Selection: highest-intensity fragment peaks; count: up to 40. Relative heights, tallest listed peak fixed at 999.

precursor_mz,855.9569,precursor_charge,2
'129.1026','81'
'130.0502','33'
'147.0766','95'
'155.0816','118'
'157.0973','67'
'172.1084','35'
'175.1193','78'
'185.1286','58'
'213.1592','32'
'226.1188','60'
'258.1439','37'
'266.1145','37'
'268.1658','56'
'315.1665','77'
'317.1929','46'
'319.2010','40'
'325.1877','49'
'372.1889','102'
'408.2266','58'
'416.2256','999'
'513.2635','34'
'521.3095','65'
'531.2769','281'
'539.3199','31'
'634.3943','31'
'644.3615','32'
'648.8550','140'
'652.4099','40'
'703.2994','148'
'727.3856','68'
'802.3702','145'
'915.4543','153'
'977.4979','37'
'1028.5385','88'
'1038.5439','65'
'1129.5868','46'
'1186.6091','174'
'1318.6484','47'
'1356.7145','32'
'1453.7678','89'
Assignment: GVTPGLGTLLVGDDPGSR
Probability: 99%
Other candidates: none found
Modifications: none; Elemental formula: C73H123N21O26; Explained intensity: 64%; Bonds covered: 11 of 17; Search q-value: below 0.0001; From protein: Bifunctional protein FolD (folD, A0ABY6IAA0); Location: 30-47; Species: Streptomyces peucetius; Precursor neutral mass: 1709.899 Da
Assignments: 175.1193: y1 | 416.2256: y4 | 703.2994: y7 | 802.3702: y8 | 915.4543: y9 | 1028.5385: y10 | 1129.5868: y11 | 1186.6091: y12 | 1356.7145: y14 | 1453.7678: y15 | 727.3856: y15(2+) | 157.0973: b2 | 258.1439: b3 | 129.1026: a2 | 155.0816: PG internal | 213.1592: LV internal | 268.1658: PGL internal | 325.1877: PGLG internal | 539.3199: PGLGTL internal

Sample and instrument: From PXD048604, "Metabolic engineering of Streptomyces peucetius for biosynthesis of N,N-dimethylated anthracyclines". Species sampled: Streptomyces peucetius subsp. caesius. Protease used: trypsin. The spectra come from Q Exactive HF, and fragmentation was by HCD.